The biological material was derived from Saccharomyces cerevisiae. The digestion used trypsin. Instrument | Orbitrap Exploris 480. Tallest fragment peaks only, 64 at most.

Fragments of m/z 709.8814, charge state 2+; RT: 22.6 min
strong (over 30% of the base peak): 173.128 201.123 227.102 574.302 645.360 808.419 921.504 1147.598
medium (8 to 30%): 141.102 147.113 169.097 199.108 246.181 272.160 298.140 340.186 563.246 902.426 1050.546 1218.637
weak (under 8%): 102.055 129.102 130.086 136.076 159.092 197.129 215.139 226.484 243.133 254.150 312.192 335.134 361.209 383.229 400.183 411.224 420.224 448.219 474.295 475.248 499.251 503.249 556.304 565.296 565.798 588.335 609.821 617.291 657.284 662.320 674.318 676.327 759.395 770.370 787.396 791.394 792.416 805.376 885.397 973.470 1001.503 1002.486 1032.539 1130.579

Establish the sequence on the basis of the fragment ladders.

Taking the precursor at m/z 709.8814 with its charge of 2+, we get a neutral mass of 1417.748 Da.

y ladder from the C-terminus, baseline water + proton = 19.018:
y1 147.113: +128.095 = K
y2 246.181: +99.068 = V
y3 361.209: +115.028 = D
y4 474.295: +113.086 = L/I
y5 588.335: +114.040 = N
y6 645.360: +57.025 = G
y7 808.419: +163.059 = Y
y8 921.504: +113.085 = L/I
y9 1050.546: +129.042 = E
y10 1147.598: +97.052 = P
y11 1218.637: +71.039 = A
Delta (MH+ - last y): 200.12 = possibly L/I + S, or T + V (order not shown)

b ions: N-terminus first, starting mass one proton (1.007):
b2 201.123: +200.116 = possibly L/I + S, or T + V (order not shown)
b3 272.160: +71.037 = A

Result: [200.116]APELYGNLDVK, incomplete where a mass is shown. Leu and Ile weigh the same, so both are written L.

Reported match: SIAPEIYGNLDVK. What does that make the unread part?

SI weighs 200.116, for the gap of 200.116.
Peptide mass: 1417.745 Da (calculated).

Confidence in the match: 0.99
Fragment matches: 147.113 = y1, 246.181 = y2, 361.209 = y3, 474.295 = y4, 588.335 = y5, 645.360 = y6, 808.419 = y7, 921.504 = y8, 1050.546 = y9, 1147.598 = y10, 574.302 = y10^2, 1218.637 = y11, 609.821 = y11^2, 201.123 = b2, 272.160 = b3, 129.102 = y1-H2O, 130.086 = y1-NH3, 791.394 = y7-NH3, 1032.539 = y9-H2O, 1130.579 = y10-NH3, 565.296 = y10-H2O^2, 254.150 = b3-H2O, 173.128 = a2, 141.102 = int. AP-CO, 169.097 = int. AP, 199.108 = int. PE-CO, 215.139 = int. EI-CO, 227.102 = int. PE, 243.133 = int. EI, 298.140 = int. APE, 335.134 = int. YGN, 340.186 = int. PEI, 400.183 = int. GNLD, 411.224 = int. IAPE, 448.219 = int. IYGN, 503.249 = int. PEIY, 674.318 = int. PEIYGN, 102.055 = imm. E, 136.076 = imm. Y